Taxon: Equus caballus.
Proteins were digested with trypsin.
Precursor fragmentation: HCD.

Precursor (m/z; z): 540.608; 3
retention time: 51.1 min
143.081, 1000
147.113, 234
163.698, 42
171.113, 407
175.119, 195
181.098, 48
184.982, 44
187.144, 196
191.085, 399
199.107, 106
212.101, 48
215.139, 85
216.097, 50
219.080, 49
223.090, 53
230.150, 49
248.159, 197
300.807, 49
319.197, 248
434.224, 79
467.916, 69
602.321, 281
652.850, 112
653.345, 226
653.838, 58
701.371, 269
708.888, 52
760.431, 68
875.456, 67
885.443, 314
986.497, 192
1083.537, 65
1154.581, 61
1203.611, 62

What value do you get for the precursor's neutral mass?
The neutral mass is 1618.802 Da, from (m/z − 1.00728) × 3.

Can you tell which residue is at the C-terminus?
Lysine, K.

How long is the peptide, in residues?
16 amino acid residues.

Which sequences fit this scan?
SMPTSGALDRVAN(deam)ATK [0.99]

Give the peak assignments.
  147.113 y1+ +K
  248.159 y2+ +T
  319.197 y3+ +A
  434.224 y4+ +N(deam)
  760.431 y7+ +RVA
  875.456 y8+ +D
  602.321 y12++
  652.850 y13++ +T
  701.371 y14++ +P
  467.916 y14+++
  219.080 b2+ +SM
  230.150 y2-H2O+
  191.085 a2+
  216.097 SGA internal